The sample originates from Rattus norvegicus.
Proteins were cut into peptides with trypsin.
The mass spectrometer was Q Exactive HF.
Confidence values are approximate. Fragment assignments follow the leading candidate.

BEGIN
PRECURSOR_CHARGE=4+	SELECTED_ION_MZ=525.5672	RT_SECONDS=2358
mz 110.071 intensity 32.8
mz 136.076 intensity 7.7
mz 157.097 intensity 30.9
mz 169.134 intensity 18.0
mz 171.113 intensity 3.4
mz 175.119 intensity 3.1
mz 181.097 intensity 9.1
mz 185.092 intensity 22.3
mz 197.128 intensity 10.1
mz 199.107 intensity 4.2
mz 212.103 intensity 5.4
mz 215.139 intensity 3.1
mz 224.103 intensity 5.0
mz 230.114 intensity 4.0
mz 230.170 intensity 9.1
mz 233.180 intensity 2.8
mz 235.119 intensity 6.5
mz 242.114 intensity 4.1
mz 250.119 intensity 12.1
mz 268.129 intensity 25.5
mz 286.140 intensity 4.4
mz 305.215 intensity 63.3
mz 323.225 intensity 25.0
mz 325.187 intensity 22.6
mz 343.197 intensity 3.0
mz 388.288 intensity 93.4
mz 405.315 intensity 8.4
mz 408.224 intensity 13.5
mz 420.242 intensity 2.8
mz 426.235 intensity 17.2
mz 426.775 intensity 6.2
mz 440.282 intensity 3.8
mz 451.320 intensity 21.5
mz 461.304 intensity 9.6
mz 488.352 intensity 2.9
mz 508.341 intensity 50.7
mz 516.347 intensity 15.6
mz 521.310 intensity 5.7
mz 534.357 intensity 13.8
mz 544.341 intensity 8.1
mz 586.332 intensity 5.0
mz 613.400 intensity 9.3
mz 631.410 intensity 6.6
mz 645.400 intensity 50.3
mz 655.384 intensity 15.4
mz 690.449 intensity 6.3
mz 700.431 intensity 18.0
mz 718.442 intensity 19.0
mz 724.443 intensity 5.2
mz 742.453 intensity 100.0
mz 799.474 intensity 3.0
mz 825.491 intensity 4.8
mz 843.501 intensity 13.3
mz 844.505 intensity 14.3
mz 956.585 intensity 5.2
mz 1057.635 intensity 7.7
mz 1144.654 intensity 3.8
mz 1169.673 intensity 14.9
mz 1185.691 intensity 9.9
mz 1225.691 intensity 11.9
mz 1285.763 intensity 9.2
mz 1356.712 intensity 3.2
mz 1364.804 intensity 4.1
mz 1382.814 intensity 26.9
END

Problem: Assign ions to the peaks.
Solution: [(451.320, "y1"), (508.341, "y2"), (645.400, "y3"), (742.453, "y4"), (843.501, "y5"), (956.585, "y6"), (1057.635, "y7"), (1185.691, "y8"), (185.092, "b2"), (286.140, "b3"), (718.442, "b4"), (724.443, "y4-H2O"), (825.491, "y5-H2O"), (268.129, "b3-H2O"), (700.431, "b4-H2O"), (157.097, "a2"), (690.449, "a4"), (521.310, "parent-NH3^4"), (169.134, "internal PV-CO"), (171.113, "internal PT-CO"), (181.097, "internal PT-H2O"), (197.128, "internal PV"), (199.107, "internal PT"), (212.103, "internal QT-H2O"), (215.139, "internal TI"), (230.114, "internal QT"), (235.119, "internal PH"), (325.187, "internal PVQ"), (343.197, "internal QTI"), (426.235, "internal PVQT"), (516.347, "internal TK(tmtpro)-H2O"), (534.357, "internal TK(tmtpro)"), (613.400, "internal PTK(tmtpro)-H2O"), (631.410, "internal PTK(tmtpro)"), (110.071, "immonium H"), (305.215, "whole tag"), (844.505, "y5+i")]

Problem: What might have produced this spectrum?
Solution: SPTK(tmtpro)PVQTITPHGK(tmtpro)
Confidence: 99%

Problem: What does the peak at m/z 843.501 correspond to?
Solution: Peak m/z 843.501 -> y5: the last 5 residues (TPHGK), charge 1+.

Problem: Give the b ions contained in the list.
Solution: b2, b3 and b4.

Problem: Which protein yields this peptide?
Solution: Syntaxin-binding protein 5 (Stxbp5, Q9WU70), residues 269 to 282.